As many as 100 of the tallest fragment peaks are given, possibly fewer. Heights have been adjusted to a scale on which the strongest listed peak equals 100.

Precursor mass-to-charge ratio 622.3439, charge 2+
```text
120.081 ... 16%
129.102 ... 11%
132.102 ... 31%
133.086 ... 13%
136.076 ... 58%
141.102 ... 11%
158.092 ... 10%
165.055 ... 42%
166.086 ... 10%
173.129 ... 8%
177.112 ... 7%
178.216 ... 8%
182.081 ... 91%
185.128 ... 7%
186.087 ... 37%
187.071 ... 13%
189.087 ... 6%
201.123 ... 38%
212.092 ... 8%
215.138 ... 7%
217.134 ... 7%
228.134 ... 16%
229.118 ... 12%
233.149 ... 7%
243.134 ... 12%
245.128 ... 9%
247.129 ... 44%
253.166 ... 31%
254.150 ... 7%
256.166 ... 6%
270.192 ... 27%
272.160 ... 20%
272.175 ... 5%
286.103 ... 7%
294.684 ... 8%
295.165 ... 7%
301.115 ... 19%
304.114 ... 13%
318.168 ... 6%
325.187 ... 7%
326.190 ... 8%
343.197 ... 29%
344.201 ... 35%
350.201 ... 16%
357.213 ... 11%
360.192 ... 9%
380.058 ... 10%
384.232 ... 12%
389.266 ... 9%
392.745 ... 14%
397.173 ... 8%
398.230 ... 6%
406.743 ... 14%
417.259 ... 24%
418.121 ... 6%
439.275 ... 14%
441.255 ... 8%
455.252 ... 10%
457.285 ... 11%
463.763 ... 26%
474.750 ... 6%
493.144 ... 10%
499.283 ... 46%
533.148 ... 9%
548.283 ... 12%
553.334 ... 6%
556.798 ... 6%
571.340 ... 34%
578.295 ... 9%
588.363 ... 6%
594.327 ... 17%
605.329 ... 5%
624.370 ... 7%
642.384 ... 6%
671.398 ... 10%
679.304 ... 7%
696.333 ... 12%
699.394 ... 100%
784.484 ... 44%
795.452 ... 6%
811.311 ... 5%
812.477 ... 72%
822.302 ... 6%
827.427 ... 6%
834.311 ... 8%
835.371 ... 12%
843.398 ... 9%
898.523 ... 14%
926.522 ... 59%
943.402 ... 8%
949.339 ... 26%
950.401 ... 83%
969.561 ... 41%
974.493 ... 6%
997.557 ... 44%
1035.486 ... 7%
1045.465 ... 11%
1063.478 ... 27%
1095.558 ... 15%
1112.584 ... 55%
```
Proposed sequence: LRFPGQLNADL, 0.99
PTMs: none
Monoisotopic mass: 1242.6721 Da
Precursor error: +0.9 ppm
Explained intensity: 46%
Cleavages seen: 8 of 10
Observed mass: 1242.673 Da
Matched peaks: Imm-F at 120.081; y1 at 132.102; y2-H2O at 229.118; y2 at 247.129; b2-NH3 at 253.166; b2 at 270.192; internal NAD at 301.115; y3 at 318.168; b6 2+ at 350.201; a3 at 389.266; b7-NH3 2+ at 398.230; b7 2+ at 406.743; b3 at 417.259; b8-NH3 2+ at 455.252; b8 2+ at 463.763; b9 2+ at 499.283; b10-NH3 2+ at 548.283; b10 2+ at 556.798; b5 at 571.340; a6 at 671.398; b6 at 699.394; a7 at 784.484; b7-NH3 at 795.452; b7 at 812.477; y8 at 827.427; a8 at 898.523; b8 at 926.522; a9 at 969.561; y9 at 974.493; b9 at 997.557; b10-NH3 at 1095.558; b10 at 1112.584

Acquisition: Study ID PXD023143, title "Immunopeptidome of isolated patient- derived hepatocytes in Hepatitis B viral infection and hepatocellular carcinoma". The analysed material came from Homo sapiens. The analysis was done without digesting the sample with a protease. How were the spectra acquired? On Orbitrap Fusion Lumos, using HCD.